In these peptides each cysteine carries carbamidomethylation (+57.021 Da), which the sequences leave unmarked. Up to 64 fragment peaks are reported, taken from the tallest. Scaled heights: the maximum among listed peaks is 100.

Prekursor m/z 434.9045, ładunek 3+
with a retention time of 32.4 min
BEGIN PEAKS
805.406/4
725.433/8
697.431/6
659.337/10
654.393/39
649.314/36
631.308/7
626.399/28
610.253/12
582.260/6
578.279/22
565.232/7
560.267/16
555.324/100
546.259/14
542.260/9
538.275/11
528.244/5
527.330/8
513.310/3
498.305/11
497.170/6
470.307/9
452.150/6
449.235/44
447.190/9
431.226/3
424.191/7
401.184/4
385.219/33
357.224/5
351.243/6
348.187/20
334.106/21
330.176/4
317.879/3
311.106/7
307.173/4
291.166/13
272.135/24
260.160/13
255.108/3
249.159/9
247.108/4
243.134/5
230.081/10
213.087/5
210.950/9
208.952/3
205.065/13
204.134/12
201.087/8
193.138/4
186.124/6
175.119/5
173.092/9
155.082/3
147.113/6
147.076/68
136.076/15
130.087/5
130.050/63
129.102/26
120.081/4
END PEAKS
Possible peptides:
#1 RDIIGVAETGSGK (0.99)
Modified residues: none
Monoisotopic mass: 1301.6939 Da
Precursor error: -1.7 ppm
Bond coverage: 11 of 12
Protein match: Probable ATP-dependent RNA helicase DDX23 (DDX23, Q9BUQ8)
Precursor neutral mass: 1301.692 Da
Fragment assignments:
555.32: b5
449.24: y5
654.39: b6
649.31: y7
385.22: b3
626.40: a6
129.10: y1-H2O
272.14: b2
578.28: y6
348.19: y4
560.27: y6-H2O
291.17: y3
204.13: y2
498.31: b4
470.31: a4
173.09: int(AE-CO)
201.09: int(AE)
527.33: a5
725.43: b7
631.31: y7-H2O
186.12: y2-H2O
697.43: a7
147.11: y1
357.22: a3
130.09: y1-NH3
805.41: y9
330.18: y4-H2O
431.23: y5-H2O
255.11: b2-NH3

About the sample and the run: Sample source (organism): Homo sapiens. MS2 fragmentation method: HCD.